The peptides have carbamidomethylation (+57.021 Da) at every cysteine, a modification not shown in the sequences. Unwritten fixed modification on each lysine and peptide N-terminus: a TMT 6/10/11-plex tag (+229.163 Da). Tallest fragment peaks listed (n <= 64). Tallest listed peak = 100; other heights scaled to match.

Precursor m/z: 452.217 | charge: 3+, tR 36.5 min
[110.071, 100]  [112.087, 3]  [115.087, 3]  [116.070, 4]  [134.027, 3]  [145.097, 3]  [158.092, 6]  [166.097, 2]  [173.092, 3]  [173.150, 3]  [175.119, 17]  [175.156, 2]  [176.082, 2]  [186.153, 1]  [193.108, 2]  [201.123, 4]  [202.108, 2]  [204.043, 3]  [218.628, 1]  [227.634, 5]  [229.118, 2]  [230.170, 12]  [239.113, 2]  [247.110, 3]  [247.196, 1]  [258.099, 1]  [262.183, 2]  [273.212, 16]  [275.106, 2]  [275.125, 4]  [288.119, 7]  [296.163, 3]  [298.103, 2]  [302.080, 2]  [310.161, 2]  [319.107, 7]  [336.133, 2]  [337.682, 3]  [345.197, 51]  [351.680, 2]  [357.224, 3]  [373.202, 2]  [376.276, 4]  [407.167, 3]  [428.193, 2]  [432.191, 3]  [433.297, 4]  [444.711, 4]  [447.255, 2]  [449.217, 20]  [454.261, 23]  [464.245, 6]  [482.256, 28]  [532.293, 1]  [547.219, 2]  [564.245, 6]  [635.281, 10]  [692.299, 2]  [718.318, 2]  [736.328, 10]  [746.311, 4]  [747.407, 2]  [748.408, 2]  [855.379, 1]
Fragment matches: -
Best hit: none found
Neutral mass: 1353.629 Da

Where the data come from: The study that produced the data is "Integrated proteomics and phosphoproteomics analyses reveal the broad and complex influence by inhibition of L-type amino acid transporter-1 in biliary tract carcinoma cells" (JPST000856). Sample source (organism): Homo sapiens. Experimental condition: strain: HuCCT1; material: biliary tract cancer cells; extract: whole proteome. The proteins had been digested by trypsin. Note that the instrument was Q Exactive.